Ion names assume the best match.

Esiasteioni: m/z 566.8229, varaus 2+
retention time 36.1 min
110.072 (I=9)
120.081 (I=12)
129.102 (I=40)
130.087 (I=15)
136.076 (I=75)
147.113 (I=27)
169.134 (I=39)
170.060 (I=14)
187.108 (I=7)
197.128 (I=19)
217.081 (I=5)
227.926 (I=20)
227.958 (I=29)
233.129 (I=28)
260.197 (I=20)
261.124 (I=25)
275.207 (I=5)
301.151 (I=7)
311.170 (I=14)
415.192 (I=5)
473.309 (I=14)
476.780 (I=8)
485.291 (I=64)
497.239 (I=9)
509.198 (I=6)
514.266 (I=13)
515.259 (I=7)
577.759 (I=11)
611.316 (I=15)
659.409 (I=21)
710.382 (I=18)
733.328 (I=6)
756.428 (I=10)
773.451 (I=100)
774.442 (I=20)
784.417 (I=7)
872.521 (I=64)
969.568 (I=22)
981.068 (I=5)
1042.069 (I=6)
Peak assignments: [(129.102, "y1-H2O"), (130.087, "y1-NH3"), (136.076, "imm(Y)"), (147.113, "y1"), (169.134, "int PV-CO"), (187.108, "int SV"), (197.128, "int PV"), (233.129, "a2"), (260.197, "y2"), (261.124, "b2"), (301.151, "int VNS"), (311.170, "int PVN"), (415.192, "int NSVN"), (473.309, "y4"), (476.780, "y9-NH3 2+"), (485.291, "y9 2+"), (611.316, "int PVNSVN"), (659.409, "y6"), (756.428, "y7-NH3"), (773.451, "y7"), (872.521, "y8"), (969.568, "y9")]
Peptide: YPVNSVNVLK
Assignment confidence: secure
Runners-up: none
Mods: none
Calculated monoisotopic mass: 1131.6288 Da
Backbone bonds with an ion: 7 of 9
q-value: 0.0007
Observed mass: 1131.631 Da
Residues the ladder does not order: S5-V6, N7-V8

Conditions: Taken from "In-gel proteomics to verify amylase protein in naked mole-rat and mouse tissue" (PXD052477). Species in the dataset: Mus musculus and Heterocephalus glaber. Recorded for this sample: extract: in-gel tryptic digest. Protein digestion was performed with trypsin. Fragment spectra were generated by HCD and measured on Orbitrap Exploris 480.